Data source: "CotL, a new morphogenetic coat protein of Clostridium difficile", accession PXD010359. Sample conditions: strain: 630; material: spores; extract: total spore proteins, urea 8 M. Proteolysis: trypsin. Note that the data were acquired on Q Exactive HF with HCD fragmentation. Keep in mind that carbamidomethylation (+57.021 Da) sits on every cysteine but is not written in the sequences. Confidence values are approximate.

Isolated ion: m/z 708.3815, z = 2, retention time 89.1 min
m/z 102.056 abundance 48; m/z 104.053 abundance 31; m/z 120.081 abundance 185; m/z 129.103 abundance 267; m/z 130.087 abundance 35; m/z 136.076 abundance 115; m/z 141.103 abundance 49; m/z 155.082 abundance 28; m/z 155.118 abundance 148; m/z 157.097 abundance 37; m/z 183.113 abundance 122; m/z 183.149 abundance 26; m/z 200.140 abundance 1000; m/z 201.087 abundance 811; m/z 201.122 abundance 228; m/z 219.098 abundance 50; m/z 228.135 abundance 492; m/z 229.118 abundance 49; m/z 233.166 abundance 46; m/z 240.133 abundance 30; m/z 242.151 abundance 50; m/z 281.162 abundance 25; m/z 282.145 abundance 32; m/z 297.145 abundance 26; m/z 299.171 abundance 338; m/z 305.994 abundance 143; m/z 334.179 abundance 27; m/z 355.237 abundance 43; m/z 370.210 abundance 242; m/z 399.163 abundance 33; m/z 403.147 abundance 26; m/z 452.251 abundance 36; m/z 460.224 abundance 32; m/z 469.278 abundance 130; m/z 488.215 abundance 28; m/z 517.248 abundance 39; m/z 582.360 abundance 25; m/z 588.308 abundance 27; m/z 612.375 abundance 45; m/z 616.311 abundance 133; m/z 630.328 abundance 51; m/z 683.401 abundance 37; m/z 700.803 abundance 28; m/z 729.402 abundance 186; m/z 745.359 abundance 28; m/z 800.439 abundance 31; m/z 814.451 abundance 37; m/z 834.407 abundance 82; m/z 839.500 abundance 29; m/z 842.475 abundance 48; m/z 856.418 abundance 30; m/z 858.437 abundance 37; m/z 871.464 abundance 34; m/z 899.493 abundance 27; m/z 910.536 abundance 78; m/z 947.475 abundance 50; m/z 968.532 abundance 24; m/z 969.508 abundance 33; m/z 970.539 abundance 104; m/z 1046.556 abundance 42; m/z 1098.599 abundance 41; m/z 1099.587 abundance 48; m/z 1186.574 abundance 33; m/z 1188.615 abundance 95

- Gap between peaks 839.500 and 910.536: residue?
  For a gap of 71.036, the match is alanine (A), with residue mass 71.037.

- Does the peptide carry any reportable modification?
  No, there is none to report.

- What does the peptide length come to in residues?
  14 amino acid residues.

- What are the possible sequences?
  NIAAVLKEAMGVEA
Match probability: 99%

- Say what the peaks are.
  m/z 102.06: immonium E
m/z 104.05: immonium M
m/z 129.10: int(GV-CO)
m/z 157.10: int(GV)
m/z 200.14: a2
m/z 201.09: y2-H2O
m/z 201.12: int(VE-CO)
m/z 219.10: y2
m/z 228.14: b2
m/z 229.12: int(VE)
m/z 242.15: int(AAV)
m/z 281.16: b3-H2O
m/z 282.15: b3-NH3
m/z 299.17: b3
m/z 355.24: int(IAAV)
m/z 370.21: b4
m/z 452.25: b5-NH3
m/z 460.22: int(KEAM)
m/z 469.28: b5
m/z 488.22: y5-H2O
m/z 582.36: b6
m/z 834.41: y8
m/z 839.50: b8
m/z 910.54: b9
m/z 1046.56: y10
m/z 1098.60: b11
m/z 1099.59: y11-H2O

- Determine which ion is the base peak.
  Peak m/z 200.140 -> a2: the first 2 residues (NI), charge 1+, minus CO.

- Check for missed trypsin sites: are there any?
  1 skipped, after K7.

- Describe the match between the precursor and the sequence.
  The calculated value is m/z 708.3818, and the resulting error is -0.4 ppm.